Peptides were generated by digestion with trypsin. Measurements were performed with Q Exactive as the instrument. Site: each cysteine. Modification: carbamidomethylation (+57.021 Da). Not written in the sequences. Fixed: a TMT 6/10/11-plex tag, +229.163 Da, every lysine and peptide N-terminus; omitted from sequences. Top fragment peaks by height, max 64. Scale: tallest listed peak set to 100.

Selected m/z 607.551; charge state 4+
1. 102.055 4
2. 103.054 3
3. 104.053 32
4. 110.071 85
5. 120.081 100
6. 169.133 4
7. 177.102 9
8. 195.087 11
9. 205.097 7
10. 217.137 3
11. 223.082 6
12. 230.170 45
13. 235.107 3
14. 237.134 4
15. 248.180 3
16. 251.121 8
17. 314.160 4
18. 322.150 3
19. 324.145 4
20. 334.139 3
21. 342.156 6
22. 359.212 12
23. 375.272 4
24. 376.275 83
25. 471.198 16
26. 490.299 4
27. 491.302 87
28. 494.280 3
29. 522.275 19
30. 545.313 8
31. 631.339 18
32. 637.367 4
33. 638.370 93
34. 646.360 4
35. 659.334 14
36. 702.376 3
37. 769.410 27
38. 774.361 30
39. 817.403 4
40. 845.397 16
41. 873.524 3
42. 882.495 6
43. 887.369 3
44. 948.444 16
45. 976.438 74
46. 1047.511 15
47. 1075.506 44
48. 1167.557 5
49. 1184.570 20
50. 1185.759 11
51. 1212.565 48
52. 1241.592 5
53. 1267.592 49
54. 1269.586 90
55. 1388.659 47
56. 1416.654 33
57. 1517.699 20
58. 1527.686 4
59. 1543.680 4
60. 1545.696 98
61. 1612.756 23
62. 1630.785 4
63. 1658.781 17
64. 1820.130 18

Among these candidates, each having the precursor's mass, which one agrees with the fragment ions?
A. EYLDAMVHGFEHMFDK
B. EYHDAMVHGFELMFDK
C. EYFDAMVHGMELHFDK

Selected: B, EYHDAMVHGFELMFDK. Ion types: b and y; matched: 7 for A, 17 for B and 5 for C.

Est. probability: 0.99
Ion assignments: 120.08 imm. F; 1545.70 b11; 638.37 y3; 1269.59 b9; 491.30 y2; 110.07 imm. H; 376.28 y1; 976.44 b6; 1212.57 b8; 1388.66 a10; 230.17 cleaved tag; 1075.51 b7; 1416.65 b10; 104.05 imm. M; 774.36 b4; 769.41 y4; 1517.70 a11; 1184.57 a8; 522.28 b2; 631.34 a3; 1658.78 b12; 471.20 int(HGFE); 845.40 b5; 948.44 a6; 1047.51 a7; 659.33 b3; 359.21 b1; 195.09 int(HG); 177.10 int(GF-CO); 205.10 int(GF); 882.50 y5; 342.16 int(HGF); 1241.59 a9; 102.06 imm. E; 1527.69 b11-H2O; 1630.79 a12; 237.13 int(VH); 817.40 a5; 494.28 a2; 334.14 int(GFE)